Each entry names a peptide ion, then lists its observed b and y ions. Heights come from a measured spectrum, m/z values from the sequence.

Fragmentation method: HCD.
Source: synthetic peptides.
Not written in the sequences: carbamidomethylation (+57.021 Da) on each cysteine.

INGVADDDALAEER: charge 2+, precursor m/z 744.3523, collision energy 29
175.119|8 (y1)
228.134|28 (b2)
285.156|58 (b3)
304.162|13 (y2)
384.224|8 (b4)
433.204|8 (y3)
455.261|1 (b5)
504.241|18 (y4)
552.744|1 (y10++)
570.288|1 (b6)
602.278|1 (y11++)
617.325|11 (y5)
630.789|1 (y12++)
685.315|1 (b7)
687.810|2 (y13++)
688.362|18 (y6)
800.342|1 (b8)
803.389|15 (y7)
871.379|1 (b9)
918.416|19 (y8)
984.463|1 (b10)
1033.443|35 (y9)
1104.480|100 (y10)
1203.549|7 (y11)
1260.570|28 (y12)
1374.613|4 (y13)

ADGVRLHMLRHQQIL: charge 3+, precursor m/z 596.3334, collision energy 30
132.102|27 (y1)
187.071|7 (b2)
244.093|6 (b3)
245.186|26 (y2)
375.206|12 (b7++)
440.727|4 (b8++)
575.319|18 (b10++)
588.327|5 (y9++)
643.849|26 (b11++)
707.878|42 (b12++)
749.405|10 (b7)
771.907|100 (b13++)
794.463|4 (y6)
800.964|11 (y13++)
828.449|12 (b14++)
858.478|7 (y14++)
907.547|5 (y7)

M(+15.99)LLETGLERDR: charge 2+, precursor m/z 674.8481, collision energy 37
175.119|100 (y1)
261.127|33 (b2)
290.146|14 (y2)
373.201|18 (y6++)
374.211|23 (b3)
423.725|58 (y7++)
446.247|8 (y3)
488.246|11 (y8++)
503.253|2 (b4)
544.788|33 (y9++)
575.290|4 (y4)
601.330|39 (y10++)
688.374|3 (y5)
745.395|10 (y6)
846.443|14 (y7)
975.485|14 (y8)
1088.569|11 (y9)
1174.577|5 (b10)

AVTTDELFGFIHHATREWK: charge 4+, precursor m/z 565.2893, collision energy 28
147.113|4 (y1)
171.113|35 (b2)
272.160|6 (b3)
333.192|6 (y2)
442.235|3 (y10+++)
461.242|5 (y11+++)
464.243|3 (y7++)
510.265|10 (y12+++)
532.773|12 (y8++)
547.960|4 (y13+++)
589.315|11 (y9++)
629.316|12 (y15+++)
662.849|10 (y10++)
662.999|14 (y16+++)
691.360|90 (y11++)
696.681|31 (y17+++)
719.383|4 (y5)
729.704|3 (y18+++)
764.894|100 (y12++)
790.421|7 (y6)
821.436|41 (y13++)
885.957|33 (y14++)
927.480|9 (y7)
934.452|5 (b9)
943.471|93 (y15++)
993.995|9 (y16++)
1064.538|2 (y8)

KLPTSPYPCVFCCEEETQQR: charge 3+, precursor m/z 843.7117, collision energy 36
175.119|53 (y1)
242.186|14 (b2)
303.178|33 (y2)
312.689|3 (b6++)
339.239|3 (b3)
431.236|34 (y3)
440.287|4 (b4)
442.747|5 (b8++)
527.319|14 (b5)
532.284|88 (y4)
540.225|4 (y8++)
572.297|4 (b10++)
624.372|8 (b6)
661.326|73 (y5)
787.435|82 (b7)
790.369|87 (y6)
871.850|6 (y13++)
919.412|79 (y7)
1044.518|27 (b9)
1079.442|100 (y8)
1143.587|26 (b10)
1239.473|90 (y9)
1290.655|10 (b11)
1386.541|59 (y10)
1485.610|10 (y11)
1645.640|3 (y12)
1742.693|4 (y13)

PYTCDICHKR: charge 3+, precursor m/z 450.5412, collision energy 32
175.119|47 (y1)
220.640|8 (y3++)
261.123|19 (b2)
300.655|15 (y4++)
303.214|28 (y2)
357.197|27 (y5++)
362.171|8 (b3)
414.711|11 (y6++)
440.273|53 (y3)
494.726|63 (y7++)
522.202|3 (b4)
545.250|100 (y8++)
588.252|2 (b9++)
600.303|76 (y4)
626.782|55 (y9++)
637.229|21 (b5)
713.388|35 (y5)
750.313|1 (b6)
828.414|54 (y6)
988.445|36 (y7)
1089.493|8 (y8)

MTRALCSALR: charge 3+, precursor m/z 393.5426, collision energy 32
175.119|50 (y1)
180.124|1 (y3++)
230.620|3 (b4++)
233.095|2 (b2)
287.163|1 (b5++)
288.203|20 (y2)
303.655|2 (y5++)
359.240|22 (y3)
360.197|2 (y6++)
367.178|2 (b6++)
389.197|11 (b3)
446.272|63 (y4)
460.234|17 (b4)
473.766|20 (y8++)
524.290|100 (y9++)
573.318|20 (b5)
606.303|29 (y5)
719.387|6 (y6)
733.348|3 (b6)
790.424|13 (y7)

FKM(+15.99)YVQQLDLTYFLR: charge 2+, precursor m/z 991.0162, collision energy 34
175.119|43 (y1)
276.171|61 (b2)
423.206|22 (b3)
435.271|7 (y3)
586.269|11 (b4)
598.335|29 (y4)
685.338|11 (b5)
699.382|28 (y5)
812.466|60 (y6)
927.493|61 (y7)
1040.578|58 (y8)
1168.636|61 (y9)
1296.695|100 (y10)
1395.763|51 (y11)
1558.826|42 (y12)
1705.862|6 (y13)

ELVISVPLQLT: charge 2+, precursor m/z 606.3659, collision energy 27
120.066|18 (y1)
233.150|48 (y2)
243.134|46 (b2)
342.202|49 (b3)
361.208|13 (y3)
455.286|14 (b4)
474.292|1 (y4)
542.318|12 (b5)
571.345|100 (y5)
641.387|21 (b6)
670.413|8 (y6)
738.440|4 (b7)
757.445|3 (y7)
851.524|3 (b8)
870.529|4 (y8)
969.598|1 (y9)
979.582|6 (b9)
1092.666|2 (b10)

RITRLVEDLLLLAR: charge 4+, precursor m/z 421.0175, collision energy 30
175.119|12 (y1)
246.156|12 (y2)
359.240|27 (y3)
434.772|4 (b7++)
472.324|32 (y4)
492.285|100 (b8++)
548.827|46 (b9++)
585.408|4 (y5)
605.369|28 (b10++)
661.911|3 (b11++)

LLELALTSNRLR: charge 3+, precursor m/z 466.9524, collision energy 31
175.119|4 (y1)
227.175|10 (b2)
279.677|1 (y4++)
288.203|1 (y2)
323.193|1 (y5++)
356.218|3 (b3)
373.717|2 (y6++)
430.259|5 (y7++)
444.304|1 (y3)
465.778|15 (y8++)
469.302|1 (b4)
522.320|29 (y9++)
540.339|1 (b5)
556.327|1 (b10++)
558.347|1 (y4)
586.841|100 (y10++)
643.383|31 (y11++)
645.379|1 (y5)
746.427|1 (y6)
841.503|1 (b8)
859.511|1 (y7)
930.548|1 (y8)
1043.632|1 (y9)
1111.647|1 (b10)

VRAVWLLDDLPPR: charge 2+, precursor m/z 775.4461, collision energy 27
175.119|4 (y1)
256.177|3 (b2)
369.224|12 (y3)
482.309|100 (y4)
597.336|23 (y5)
953.557|26 (b8)
1068.584|94 (b9)
1124.610|3 (y9)
1181.668|15 (b10)
1294.715|8 (y11)